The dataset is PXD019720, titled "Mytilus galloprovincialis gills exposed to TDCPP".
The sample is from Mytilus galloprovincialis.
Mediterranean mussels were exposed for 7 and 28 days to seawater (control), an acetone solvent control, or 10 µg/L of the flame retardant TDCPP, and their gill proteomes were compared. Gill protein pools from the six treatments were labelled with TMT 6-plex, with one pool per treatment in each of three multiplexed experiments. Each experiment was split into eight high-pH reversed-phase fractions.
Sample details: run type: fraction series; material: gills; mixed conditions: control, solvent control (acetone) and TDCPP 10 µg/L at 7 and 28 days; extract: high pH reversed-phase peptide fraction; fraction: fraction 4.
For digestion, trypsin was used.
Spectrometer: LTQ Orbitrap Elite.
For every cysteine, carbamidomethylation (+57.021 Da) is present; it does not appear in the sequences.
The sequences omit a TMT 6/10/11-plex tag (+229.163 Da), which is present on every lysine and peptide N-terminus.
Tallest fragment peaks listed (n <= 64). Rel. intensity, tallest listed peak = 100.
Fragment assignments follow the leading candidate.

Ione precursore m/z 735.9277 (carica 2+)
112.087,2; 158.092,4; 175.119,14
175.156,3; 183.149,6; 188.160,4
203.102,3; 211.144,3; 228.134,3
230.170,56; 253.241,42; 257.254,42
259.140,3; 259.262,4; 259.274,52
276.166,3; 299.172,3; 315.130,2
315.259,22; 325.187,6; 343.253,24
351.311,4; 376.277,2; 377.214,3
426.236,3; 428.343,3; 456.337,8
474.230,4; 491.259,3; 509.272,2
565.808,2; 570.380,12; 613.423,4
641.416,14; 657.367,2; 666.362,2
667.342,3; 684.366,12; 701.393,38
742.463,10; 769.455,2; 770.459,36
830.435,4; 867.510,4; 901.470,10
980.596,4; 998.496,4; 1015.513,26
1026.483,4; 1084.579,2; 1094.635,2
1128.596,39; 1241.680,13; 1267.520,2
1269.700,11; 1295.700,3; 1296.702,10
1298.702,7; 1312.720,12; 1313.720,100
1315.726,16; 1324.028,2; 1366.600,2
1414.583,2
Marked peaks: 175.12: y1; 276.17: y2; 377.21: y3; 491.26: y4; 701.39: y6; 830.44: y7; 901.47: y8; 1015.51: y9; 1128.60: y10; 343.25: b1; 456.34: b2; 570.38: b3; 641.42: b4; 770.46: b5; 867.51: b6; 980.60: b7; 1094.64: b8; 158.09: y1-17; 259.14: y2-17; 474.23: y4-17; 684.37: y6-17; 998.50: y9-17; 315.26: a1; 428.34: a2; 613.42: a4; 742.46: a5; 299.17: int(INA); 315.13: int(NAE); 325.19: int(PIN); 426.24: int(PINT); 112.09: imm(R-17); 230.17: tag ion
Candidates:
1. IINAEPINTTR	near certain
Modified residues: only the fixed ones
Formula: C61[13C]4H112N17[15N]O20
Calculated monoisotopic mass: 1469.8405 Da
Error: +0.2 ppm
Backbone bonds with an ion: 10 of 10
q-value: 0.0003
Protein match: phenylalanine--tRNA ligase (MGAL_10B027960, A0A8B6EBF2)
Protein's organism: Mytilus galloprovincialis
Measured neutral mass: 1469.841 Da
Order not shown by the fragments: none